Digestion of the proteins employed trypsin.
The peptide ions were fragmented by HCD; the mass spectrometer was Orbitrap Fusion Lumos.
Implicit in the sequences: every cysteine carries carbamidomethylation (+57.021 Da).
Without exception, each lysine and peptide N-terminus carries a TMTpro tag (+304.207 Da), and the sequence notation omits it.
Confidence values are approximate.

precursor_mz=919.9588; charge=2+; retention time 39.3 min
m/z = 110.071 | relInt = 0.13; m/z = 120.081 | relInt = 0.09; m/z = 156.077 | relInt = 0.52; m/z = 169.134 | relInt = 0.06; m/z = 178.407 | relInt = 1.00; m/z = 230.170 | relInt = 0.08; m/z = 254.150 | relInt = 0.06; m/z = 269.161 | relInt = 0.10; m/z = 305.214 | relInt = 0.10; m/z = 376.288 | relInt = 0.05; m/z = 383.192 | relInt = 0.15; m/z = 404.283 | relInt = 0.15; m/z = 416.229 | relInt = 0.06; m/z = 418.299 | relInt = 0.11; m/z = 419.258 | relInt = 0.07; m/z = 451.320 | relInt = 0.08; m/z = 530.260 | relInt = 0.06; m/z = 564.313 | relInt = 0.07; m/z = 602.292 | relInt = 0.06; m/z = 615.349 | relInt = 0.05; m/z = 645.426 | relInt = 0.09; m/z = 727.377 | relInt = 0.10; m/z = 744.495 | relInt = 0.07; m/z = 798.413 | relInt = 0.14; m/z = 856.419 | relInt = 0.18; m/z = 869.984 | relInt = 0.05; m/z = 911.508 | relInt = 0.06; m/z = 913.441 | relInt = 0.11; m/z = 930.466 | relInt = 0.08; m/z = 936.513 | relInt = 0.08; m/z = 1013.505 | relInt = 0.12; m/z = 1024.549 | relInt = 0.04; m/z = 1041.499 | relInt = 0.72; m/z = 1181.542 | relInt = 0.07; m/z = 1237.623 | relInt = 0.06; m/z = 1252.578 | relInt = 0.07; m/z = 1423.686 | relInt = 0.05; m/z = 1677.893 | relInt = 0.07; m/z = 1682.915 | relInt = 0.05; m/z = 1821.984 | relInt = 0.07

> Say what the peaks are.
- 156.077: y1
- 269.161: y2
- 416.229: y3
- 602.292: y5
- 798.413: y7
- 404.283: b1
- 564.313: b2
- 727.377: b3
- 856.419: b4
- 913.441: b5
- 1041.499: b6
- 1237.623: b8
- 1423.686: b10
- 376.288: a1
- 1013.505: a6
- 254.150: int PVG
- 383.192: int PVGE
- 530.260: int PVGEF
- 110.071: immonium H
- 120.081: immonium F
- 305.214: tag ion

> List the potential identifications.
VCYEGQPVGEFIH
Confidence: near certain, 99%

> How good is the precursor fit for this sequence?
Taking 919.9570 as the calculated m/z, the error equals +2.0 ppm.

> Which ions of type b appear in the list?
b1, b2, b3, b4, b5, b6, b8 and b10.

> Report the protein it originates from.
Glycerol-3-phosphate dehydrogenase [NAD(+)], cytoplasmic (GPD1, P21695), residues 328 to 340.

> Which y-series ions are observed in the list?
y1, y2, y3, y5 and y7.